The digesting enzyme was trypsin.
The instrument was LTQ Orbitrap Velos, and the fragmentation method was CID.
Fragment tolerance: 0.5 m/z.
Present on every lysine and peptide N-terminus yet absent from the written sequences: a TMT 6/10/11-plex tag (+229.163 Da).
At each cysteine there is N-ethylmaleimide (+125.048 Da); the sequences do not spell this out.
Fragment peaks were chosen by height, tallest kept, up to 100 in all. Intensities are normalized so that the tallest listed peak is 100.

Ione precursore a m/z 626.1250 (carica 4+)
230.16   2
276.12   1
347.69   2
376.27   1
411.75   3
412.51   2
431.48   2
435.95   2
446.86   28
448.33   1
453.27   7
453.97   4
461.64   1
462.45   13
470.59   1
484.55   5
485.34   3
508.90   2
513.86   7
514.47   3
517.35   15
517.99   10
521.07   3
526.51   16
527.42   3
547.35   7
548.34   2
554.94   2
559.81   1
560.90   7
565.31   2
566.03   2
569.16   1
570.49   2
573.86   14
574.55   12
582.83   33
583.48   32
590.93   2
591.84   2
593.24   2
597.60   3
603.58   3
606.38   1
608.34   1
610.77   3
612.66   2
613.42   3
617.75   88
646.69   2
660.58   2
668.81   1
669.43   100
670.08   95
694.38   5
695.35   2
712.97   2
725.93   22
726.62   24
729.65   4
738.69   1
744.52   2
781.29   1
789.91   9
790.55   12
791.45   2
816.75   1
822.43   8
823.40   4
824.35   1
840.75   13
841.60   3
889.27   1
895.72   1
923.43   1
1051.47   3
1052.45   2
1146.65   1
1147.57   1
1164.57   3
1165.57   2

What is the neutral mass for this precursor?
2500.471 Da = 4 × (m/z − 1.00728).

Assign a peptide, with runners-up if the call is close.
MSVFQTQLPTLGVGALKPR
Estimated probability: 0.99
Other possibilities: -

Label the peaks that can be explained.
* 435.95 = y(6)^2+
* 513.86 = y(8)^2+
* 570.49 = y(9)^2+
* 669.43 = y(11)^2+
* 446.86 = y(11)^3+
* 725.93 = y(12)^2+
* 789.91 = y(13)^2+
* 840.75 = y(14)^2+
* 547.35 = b(3)
* 694.38 = b(4)
* 822.43 = b(5)
* 462.45 = b(6)^2+
* 1051.47 = b(7)
* 526.51 = b(7)^2+
* 1164.57 = b(8)
* 582.83 = b(8)^2+
* 548.34 = b(3) isotope
* 695.35 = b(4) isotope
* 823.40 = b(5) isotope
* 1052.45 = b(7) isotope
* 1165.57 = b(8) isotope